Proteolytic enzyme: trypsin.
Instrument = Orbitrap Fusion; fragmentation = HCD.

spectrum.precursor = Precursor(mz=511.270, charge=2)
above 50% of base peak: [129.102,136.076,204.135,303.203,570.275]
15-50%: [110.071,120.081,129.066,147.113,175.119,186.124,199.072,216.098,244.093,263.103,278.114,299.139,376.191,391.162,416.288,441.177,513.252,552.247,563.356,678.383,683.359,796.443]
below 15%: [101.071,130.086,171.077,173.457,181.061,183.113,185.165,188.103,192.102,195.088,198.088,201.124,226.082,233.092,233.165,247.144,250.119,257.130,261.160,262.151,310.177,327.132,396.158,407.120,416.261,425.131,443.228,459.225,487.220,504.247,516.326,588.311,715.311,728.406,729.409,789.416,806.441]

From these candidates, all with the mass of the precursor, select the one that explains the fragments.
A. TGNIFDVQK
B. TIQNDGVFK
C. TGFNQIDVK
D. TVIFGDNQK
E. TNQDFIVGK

E. Compare the matched b and y ions: 1 for A, 1 for B, 1 for C, 3 for D and 8 for E.

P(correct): 99%
Ion assignments:
101.071  Q immonium
120.081  F immonium
129.102  y1-H2O
130.086  y1-NH3
147.113  y1
186.124  y2-H2O
188.103  a2
198.088  b2-H2O
199.072  b2-NH3
204.135  y2
216.098  b2
303.203  y3
327.132  b3-NH3
391.162  internal QDF
416.288  y4
441.177  b4-H2O
504.247  internal QDFI
563.356  y5
678.383  y6
789.416  y7-NH3
806.441  y7
Probable second peptide in the scan: KYYNYLIGHNSR/3 at m/z 509.93, with y1 175.119, y2 262.151, y3 376.191, y4 513.252, y5 570.275, y6 683.359, y7 796.443